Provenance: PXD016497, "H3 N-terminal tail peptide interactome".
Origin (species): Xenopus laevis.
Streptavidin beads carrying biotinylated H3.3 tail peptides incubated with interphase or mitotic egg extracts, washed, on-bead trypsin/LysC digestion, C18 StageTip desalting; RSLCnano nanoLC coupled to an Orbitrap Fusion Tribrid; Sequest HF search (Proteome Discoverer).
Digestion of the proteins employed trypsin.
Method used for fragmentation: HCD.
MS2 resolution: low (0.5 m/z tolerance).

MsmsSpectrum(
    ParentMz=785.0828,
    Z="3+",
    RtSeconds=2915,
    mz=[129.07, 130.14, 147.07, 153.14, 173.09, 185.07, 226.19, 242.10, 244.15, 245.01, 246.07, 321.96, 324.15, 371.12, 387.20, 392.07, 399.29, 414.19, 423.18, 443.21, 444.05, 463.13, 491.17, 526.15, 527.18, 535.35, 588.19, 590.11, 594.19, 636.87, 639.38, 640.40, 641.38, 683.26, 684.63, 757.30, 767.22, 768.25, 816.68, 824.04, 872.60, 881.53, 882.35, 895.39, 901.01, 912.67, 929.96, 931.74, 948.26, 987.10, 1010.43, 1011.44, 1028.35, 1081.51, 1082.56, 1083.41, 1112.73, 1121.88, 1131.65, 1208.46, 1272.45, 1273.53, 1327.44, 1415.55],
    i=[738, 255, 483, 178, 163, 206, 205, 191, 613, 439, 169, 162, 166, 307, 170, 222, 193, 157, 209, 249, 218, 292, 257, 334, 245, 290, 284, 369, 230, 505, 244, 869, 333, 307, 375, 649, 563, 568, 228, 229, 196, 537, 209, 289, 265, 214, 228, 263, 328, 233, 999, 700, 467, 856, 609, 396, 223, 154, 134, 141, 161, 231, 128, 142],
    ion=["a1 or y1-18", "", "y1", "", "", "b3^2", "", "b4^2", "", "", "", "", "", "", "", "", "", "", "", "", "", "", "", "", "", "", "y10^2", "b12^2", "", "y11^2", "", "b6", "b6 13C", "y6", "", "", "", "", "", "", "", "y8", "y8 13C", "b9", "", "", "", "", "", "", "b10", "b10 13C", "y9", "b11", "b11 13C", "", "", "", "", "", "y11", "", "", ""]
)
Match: RVIISAPSADAPM(ox)FVVGVNHEK 0.99
PTMs: oxidation on M13; Chemical formula: C104H169N29O31S; Monoisotopic mass: 2352.2260 Da; Cleavages seen: 11 of 21; From protein: Glyceraldehyde-3-phosphate dehydrogenase (gapdh.L, Q8AY70); Position in protein: 116-137; Species: Xenopus laevis; Precursor neutral mass: 2352.227 Da; Stretches of unproven order: R1-I3, S5-A6, P7-A9, G17-E21